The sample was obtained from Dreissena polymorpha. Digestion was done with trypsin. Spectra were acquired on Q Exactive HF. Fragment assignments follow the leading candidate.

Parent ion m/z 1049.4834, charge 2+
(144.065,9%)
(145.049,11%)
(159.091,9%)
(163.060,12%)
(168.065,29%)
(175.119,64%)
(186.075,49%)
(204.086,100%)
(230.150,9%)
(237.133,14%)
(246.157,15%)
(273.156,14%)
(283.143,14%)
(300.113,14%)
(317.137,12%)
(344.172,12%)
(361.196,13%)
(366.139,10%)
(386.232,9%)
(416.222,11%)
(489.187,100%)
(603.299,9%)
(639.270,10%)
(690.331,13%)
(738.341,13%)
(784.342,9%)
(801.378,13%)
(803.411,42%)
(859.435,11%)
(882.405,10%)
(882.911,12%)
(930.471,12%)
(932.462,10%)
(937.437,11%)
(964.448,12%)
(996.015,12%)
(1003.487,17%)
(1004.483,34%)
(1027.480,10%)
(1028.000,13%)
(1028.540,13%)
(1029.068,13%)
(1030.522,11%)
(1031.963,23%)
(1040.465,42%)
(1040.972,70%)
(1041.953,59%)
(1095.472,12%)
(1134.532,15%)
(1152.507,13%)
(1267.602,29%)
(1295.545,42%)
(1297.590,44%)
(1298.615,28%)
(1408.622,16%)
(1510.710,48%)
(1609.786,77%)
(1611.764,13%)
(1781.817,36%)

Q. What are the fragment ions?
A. 159.091 -> W immonium, 175.119 -> y1, 300.113 -> b2-NH3, 317.137 -> b2, 344.172 -> y2-NH3, 361.196 -> y2, 489.187 -> b4, 603.299 -> y4, 639.270 -> b12-H2O^2, 690.331 -> y5, 784.342 -> b8-NH3, 801.378 -> b8, 803.411 -> y6, 882.405 -> y16-H2O^2, 882.911 -> y16-NH3^2, 932.462 -> y7, 964.448 -> b9, 1003.487 -> y8, 1040.465 -> prec-H2O^2, 1040.972 -> prec-NH3^2, 1095.472 -> b10, 1134.532 -> y9, 1295.545 -> b12, 1297.590 -> y10, 1408.622 -> b13, 1510.710 -> y13, 1609.786 -> y14, 1781.817 -> y16

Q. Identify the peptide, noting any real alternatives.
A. {"C[Carbamidomethyl]RGDVGGVYMAELSNQWR": "99%"}

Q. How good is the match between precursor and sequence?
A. Calculated m/z 1049.4833 implies an error of +0.1 ppm.

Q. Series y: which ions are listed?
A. y1, y2, y4, y5, y6, y7, y8, y9, y10, y13, y14 and y16.

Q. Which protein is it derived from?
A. C3/C5 convertase (DPMN_149684, A0A9D4J5J2), residues 609 to 626.